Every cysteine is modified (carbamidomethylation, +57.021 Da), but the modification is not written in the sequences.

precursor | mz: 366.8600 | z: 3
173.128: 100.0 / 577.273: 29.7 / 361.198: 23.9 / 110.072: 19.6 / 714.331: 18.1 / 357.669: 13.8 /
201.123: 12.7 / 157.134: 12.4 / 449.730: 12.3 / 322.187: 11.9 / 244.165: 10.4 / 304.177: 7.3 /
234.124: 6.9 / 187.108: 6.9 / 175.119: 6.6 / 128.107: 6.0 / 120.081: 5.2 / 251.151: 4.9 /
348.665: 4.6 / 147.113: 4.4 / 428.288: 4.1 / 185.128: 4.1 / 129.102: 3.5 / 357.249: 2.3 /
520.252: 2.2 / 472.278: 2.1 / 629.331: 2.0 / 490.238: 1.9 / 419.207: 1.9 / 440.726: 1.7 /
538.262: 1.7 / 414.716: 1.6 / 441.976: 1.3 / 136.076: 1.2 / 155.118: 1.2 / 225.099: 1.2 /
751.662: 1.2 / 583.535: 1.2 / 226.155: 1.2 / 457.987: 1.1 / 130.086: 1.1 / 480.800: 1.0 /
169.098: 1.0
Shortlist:
1. SLALHSEWR	0.99
Chemical formula: C49H75N15O14
Calculated monoisotopic mass: 1097.5618 Da
Precursor mass error: -3.3 ppm
Intensity explained: 81%
Bond coverage: 6 of 8
Protein's organism: Homo sapiens
Measured neutral mass: 1097.558 Da
Residues whose order the peaks leave open: S1-L2, A3-L4
Interpreted peaks:
m/z 173.128: a2
m/z 577.273: y4
m/z 361.198: y2
m/z 110.072: imm(H)
m/z 714.331: y5
m/z 357.669: y5++
m/z 201.123: b2
m/z 157.134: internal LA-CO
m/z 449.730: y7++
m/z 322.187: internal ALH
m/z 244.165: a3
m/z 175.119: y1
m/z 251.151: internal LH
m/z 348.665: y5-H2O++
m/z 185.128: internal LA
m/z 490.238: y3
m/z 440.726: y7-H2O++
m/z 225.099: internal HS

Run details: Organism: Homo sapiens. Fragmentation used: HCD.